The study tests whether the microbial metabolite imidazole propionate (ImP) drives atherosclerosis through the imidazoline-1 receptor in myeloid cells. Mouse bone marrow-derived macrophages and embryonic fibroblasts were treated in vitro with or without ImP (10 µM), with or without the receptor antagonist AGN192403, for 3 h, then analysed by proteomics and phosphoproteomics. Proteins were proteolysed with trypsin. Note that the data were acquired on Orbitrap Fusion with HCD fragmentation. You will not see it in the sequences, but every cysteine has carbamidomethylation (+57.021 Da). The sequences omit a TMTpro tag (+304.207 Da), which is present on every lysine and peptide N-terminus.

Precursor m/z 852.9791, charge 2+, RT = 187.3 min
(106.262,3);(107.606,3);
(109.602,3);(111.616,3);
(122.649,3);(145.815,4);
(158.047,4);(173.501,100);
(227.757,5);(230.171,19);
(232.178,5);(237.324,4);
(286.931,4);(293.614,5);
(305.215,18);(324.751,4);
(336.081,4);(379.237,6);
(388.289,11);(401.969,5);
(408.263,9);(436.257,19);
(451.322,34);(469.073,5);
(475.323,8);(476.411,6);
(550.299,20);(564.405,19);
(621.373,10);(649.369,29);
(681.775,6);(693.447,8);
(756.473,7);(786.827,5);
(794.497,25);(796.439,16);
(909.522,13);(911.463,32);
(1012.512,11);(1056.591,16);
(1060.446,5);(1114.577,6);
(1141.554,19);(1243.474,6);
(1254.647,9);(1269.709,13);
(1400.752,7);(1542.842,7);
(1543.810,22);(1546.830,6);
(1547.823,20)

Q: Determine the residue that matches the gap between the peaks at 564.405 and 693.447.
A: Gap: 129.042 | Match: glutamate (E) | Residue mass: 129.043

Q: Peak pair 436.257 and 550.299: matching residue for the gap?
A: The two peaks differ by 114.042; this matches asparagine (N), residue mass 114.043.

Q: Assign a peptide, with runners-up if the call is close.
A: MNVFDTELK
Confidence in the match: 99%

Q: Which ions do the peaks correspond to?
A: 451.322 -> y1; 911.463 -> b5; 649.369 -> b3; 794.497 -> y4; 550.299 -> b2; 436.257 -> b1; 564.405 -> y2; 1141.554 -> b7; 305.215 -> cleaved tag; 1056.591 -> y6; 796.439 -> b4; 909.522 -> y5; 1269.709 -> y8; 1012.512 -> b6; 621.373 -> a3; 1254.647 -> b8; 408.263 -> a1; 693.447 -> y3

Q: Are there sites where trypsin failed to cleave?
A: No, none.

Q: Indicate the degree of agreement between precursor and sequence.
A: Error +1.4 ppm vs. calculated m/z 852.9779.

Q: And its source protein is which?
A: Sarcoplasmic/endoplasmic reticulum calcium ATPase 2 (Atp2a2, O55143), residues 452 to 460.

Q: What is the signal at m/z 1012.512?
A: mz=1012.512; ion=b6; description=the first 6 residues (MNVFDT), charge 1+